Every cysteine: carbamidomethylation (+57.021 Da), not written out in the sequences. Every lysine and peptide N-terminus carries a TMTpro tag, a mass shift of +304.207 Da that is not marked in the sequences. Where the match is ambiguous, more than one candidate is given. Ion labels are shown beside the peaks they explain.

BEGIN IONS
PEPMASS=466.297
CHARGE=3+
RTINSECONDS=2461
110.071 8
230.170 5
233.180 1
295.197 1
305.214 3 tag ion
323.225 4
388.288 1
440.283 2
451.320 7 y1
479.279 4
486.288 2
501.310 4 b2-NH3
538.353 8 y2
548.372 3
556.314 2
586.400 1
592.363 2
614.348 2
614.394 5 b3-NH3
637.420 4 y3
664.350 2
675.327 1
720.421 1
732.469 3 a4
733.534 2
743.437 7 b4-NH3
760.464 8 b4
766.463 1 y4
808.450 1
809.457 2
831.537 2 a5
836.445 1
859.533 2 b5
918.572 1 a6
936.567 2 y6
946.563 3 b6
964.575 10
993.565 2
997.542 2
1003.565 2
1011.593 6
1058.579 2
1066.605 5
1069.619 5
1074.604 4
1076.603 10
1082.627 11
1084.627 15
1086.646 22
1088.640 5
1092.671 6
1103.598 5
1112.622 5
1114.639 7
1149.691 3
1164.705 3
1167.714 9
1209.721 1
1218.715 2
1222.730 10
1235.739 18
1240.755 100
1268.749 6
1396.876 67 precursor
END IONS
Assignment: RGLEVSK (confidence 90%)
Monoisotopic mass: 1395.8695 Da | Share of listed intensity explained: 28% | Cleavages seen: 5 of 6 | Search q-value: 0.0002 | From protein: Coronin-1B (Coro1b, O89046) | Position in protein: 325-331 | Order not shown by the fragments: G2-L3

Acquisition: Species of origin: Rattus norvegicus. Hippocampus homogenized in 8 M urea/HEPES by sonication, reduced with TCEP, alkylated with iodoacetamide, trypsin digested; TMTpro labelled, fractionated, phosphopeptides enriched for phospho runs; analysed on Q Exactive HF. Experimental condition: material: hippocampus; time: young adult (8 weeks old at start); tmt mix: ethanol gavage and water gavage rats; fraction: 8. Proteolysis was carried out with trypsin. Measured on Q Exactive HF.